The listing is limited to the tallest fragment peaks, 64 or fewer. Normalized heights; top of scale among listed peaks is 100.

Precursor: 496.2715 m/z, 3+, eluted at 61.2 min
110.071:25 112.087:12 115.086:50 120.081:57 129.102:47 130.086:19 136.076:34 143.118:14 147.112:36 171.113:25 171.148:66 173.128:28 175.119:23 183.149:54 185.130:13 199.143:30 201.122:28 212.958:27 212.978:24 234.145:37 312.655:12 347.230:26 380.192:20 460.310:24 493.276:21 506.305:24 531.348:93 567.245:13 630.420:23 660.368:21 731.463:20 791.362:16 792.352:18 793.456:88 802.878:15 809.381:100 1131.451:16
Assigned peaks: 129.102 y1-H2O, 130.086 y1-NH3, 143.118 a2, 147.112 y1, 171.113 b2, 234.145 y2, 347.230 y3, 460.310 y4, 531.348 y5, 630.420 y6, 731.463 y7
Possible sequences:
1. LGPTEEETVALLSK - 0.99
Mods: none
Taxon: Bos taurus
Measured neutral mass: 1485.793 Da
Residues whose order the peaks leave open: L1-G2, P3-E7

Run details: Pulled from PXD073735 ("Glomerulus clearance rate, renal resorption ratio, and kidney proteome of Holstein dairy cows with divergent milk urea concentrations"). Sample origin: Bos taurus. Enzyme: trypsin. The mass spectrometer was Q Exactive HF.